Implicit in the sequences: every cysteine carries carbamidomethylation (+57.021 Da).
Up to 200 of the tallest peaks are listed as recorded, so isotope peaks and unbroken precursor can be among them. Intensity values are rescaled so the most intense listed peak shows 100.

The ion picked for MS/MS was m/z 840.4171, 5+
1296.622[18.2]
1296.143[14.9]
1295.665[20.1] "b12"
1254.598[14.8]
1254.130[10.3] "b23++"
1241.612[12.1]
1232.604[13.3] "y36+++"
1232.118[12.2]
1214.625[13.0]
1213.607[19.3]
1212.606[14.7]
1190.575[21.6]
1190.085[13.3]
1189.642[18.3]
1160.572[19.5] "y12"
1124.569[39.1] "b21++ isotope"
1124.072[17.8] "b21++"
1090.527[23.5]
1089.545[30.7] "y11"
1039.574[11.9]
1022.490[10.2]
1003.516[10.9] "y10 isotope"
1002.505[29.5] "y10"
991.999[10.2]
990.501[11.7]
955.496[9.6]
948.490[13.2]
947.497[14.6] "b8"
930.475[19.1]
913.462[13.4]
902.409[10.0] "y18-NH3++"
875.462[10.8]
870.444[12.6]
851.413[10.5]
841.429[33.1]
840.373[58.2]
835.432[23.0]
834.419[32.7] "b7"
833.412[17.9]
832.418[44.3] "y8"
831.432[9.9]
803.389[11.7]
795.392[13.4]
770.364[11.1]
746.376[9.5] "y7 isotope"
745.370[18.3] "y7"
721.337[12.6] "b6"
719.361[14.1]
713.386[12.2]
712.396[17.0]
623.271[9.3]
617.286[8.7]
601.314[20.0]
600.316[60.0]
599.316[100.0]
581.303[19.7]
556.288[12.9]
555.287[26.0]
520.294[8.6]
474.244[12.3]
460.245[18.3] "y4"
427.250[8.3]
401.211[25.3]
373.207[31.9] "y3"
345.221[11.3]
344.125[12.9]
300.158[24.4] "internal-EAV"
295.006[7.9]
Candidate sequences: {"EVHHFALLAGYGAEAVHPYLAMETLADMASGLSGDLSPEK": "very likely"}
PTMs: none
Error: +7.2 ppm
Organism: Cupriavidus metallidurans
Observed mass: 4197.049 Da

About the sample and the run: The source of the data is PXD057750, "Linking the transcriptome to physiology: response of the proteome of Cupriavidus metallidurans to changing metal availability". The sample material stems from Cupriavidus metallidurans CH34. Proteins were cut into peptides with trypsin. Which instrument and fragmentation? Orbitrap Exploris 480 and HCD.